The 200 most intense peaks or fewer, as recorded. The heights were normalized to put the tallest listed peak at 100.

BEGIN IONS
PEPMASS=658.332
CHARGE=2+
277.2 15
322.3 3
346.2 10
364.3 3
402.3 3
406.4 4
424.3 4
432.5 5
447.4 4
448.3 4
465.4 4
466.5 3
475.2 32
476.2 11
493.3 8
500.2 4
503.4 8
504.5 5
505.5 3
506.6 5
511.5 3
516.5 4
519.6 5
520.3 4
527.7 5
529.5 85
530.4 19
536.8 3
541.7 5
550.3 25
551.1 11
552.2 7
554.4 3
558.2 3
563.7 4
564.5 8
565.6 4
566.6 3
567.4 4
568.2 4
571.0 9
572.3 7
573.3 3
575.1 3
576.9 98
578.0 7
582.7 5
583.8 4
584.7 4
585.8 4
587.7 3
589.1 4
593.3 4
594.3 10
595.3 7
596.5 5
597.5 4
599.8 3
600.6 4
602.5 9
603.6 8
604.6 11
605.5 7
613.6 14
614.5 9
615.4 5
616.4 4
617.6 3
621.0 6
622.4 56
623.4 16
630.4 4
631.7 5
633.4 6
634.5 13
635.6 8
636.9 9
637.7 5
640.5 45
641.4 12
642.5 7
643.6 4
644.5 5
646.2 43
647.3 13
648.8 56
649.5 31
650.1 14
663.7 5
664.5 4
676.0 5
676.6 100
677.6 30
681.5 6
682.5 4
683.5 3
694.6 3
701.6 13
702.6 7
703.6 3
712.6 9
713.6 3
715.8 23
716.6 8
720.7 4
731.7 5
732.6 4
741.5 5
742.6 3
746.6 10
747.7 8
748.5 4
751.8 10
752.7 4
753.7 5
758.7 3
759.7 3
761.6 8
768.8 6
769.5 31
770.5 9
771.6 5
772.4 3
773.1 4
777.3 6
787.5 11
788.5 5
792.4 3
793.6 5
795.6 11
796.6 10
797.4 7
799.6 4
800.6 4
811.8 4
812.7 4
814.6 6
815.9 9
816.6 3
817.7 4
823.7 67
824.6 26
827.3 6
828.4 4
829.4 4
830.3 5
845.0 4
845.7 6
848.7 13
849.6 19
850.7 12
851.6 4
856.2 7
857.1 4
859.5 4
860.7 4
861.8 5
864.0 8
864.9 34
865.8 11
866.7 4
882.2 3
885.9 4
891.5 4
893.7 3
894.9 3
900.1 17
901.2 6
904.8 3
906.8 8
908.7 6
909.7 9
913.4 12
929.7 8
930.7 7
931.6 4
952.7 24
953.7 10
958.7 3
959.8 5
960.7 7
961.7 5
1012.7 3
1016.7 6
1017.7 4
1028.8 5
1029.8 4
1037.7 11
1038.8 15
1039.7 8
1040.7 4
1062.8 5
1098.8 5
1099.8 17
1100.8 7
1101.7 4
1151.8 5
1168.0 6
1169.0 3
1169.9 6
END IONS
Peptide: ESFEFFPTLAK
Confidence: confident
Modified residues: none
Chemical formula: C64H90N12O18
Calculated monoisotopic mass: 1314.6496 Da
Explained intensity: 33%
Bonds covered: 7 of 10
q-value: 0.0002
Precursor neutral mass: 1314.649 Da
Marked peaks: 676.6 (y6), 529.5 (y5), 823.7 (y7), 622.4 (b5-H2O), 640.5 (b5), 649.5 (precursor-H2O²⁺), 769.5 (b6-H2O), 677.6 (y6 isotope), 824.6 (y7 isotope), 952.7 (y8), 530.4 (y5 isotope), 1099.8 (y9), 623.4 (b5-H2O isotope), 641.4 (b5 isotope), 787.5 (b6), 953.7 (y8 isotope), 594.3 (y10²⁺), 770.5 (b6-H2O isotope), 493.3 (b4), 1100.8 (y9 isotope), 788.5 (b6 isotope), 432.5 (y4), 511.5 (y5-H2O), 364.3 (b3)

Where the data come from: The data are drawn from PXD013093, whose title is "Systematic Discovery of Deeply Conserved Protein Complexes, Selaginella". Sample organism: Selaginella moellendorffii. Sample conditions: run type: fraction series; material: green tissue; extract: native protein extract, size exclusion chromatography; fraction: SEC fraction 05. Cleaved with trypsin. The mass spectrometer used for acquisition was Orbitrap Fusion Lumos. The fragment scans are low resolution (about ±0.5 m/z).